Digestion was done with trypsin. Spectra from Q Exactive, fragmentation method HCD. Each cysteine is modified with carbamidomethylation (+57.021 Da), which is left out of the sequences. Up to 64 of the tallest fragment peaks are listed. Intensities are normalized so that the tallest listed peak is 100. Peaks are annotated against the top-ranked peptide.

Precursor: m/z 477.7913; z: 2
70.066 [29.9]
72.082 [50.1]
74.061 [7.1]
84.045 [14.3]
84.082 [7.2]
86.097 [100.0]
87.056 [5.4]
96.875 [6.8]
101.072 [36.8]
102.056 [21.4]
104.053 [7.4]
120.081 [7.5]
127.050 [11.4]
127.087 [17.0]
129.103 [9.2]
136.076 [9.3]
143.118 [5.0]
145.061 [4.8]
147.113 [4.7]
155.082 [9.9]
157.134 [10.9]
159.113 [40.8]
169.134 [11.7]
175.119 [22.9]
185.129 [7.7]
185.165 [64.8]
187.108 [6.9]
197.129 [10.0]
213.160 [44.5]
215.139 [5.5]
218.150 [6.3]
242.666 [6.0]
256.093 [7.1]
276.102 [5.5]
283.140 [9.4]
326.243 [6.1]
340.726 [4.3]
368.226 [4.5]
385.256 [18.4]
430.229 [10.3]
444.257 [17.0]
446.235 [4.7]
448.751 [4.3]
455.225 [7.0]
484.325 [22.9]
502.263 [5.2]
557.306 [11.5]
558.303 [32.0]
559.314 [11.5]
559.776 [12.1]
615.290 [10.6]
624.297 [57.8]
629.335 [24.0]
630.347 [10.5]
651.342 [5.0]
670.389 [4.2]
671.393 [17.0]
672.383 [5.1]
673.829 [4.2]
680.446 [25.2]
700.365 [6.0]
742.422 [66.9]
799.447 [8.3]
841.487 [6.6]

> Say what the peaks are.
175.119 [y1 +R]; 444.257 [y4 +PTA]; 558.303 [y5 +N]; 629.335 [y6 +A]; 742.422 [y7 +L]; 841.487 [y8 +V]; 213.160 [b2 +IV]; 326.243 [b3 +L]; 185.165 [a2]; 157.134 [internal LA-CO]; 185.129 [internal LA]; 70.066 [immonium P]; 72.082 [immonium V]; 74.061 [immonium T]; 86.097 [immonium L/I]; 87.056 [immonium N]

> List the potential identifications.
* IVLANPTAR	firm
Likely interfering peptide: GPQIGDPIR (2+, m/z 476.77): 155.082 [b2]; 283.140 [b3]; 385.256 [y3]; 557.306 [y5]; 670.389 [y6]